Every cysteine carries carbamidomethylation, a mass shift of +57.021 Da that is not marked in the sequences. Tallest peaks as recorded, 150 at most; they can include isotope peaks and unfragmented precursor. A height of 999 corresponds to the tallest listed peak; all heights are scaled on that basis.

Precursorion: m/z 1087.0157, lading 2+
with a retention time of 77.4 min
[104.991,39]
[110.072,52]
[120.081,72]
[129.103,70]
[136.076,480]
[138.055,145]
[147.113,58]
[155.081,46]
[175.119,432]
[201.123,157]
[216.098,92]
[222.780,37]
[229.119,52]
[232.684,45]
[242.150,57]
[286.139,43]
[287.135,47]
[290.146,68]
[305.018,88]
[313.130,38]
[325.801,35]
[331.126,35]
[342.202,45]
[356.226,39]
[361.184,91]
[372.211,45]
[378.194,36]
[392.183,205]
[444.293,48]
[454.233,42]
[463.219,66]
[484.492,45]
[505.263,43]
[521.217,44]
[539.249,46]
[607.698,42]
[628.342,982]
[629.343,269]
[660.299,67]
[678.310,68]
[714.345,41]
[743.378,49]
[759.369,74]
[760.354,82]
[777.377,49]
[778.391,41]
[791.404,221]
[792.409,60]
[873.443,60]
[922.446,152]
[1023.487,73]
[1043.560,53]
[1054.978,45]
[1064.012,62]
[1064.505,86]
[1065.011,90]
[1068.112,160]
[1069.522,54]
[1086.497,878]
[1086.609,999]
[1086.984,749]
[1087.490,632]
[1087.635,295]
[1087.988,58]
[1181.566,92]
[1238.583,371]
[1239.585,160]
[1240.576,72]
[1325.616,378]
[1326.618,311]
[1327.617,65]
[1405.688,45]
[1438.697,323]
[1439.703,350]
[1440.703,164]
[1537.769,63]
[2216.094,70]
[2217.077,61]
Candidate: [Acetyl]-LYANNVMSGGTTMYPGIADR, probability 0.90
Explained intensity: 37%
Order not fixed by the main ion series: L1-M7, G10-T11, P15-I17
Peaks accounted for:
- y1, 175.119
- y2, 290.146
- y3, 361.184
- y6, 628.342
- y7, 791.404
- y8, 922.446
- y9, 1023.487
- y11, 1181.566
- y12, 1238.583
- y13, 1325.616
- PG internal, 155.081
- GGT internal, 216.098
- GIA internal, 242.150
- PGIAD internal, 454.233
- Y immonium, 136.076
- y6 13C, 629.343
- y7 13C, 792.409
- y12 13C, 1239.585
- y13 13C, 1326.618
- y13 13C2, 1327.617

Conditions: Source organism: Homo sapiens. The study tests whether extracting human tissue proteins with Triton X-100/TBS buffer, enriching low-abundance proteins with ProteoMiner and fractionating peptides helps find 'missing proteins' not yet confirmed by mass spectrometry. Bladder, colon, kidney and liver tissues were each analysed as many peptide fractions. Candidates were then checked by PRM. Note that fragmentation was by HCD.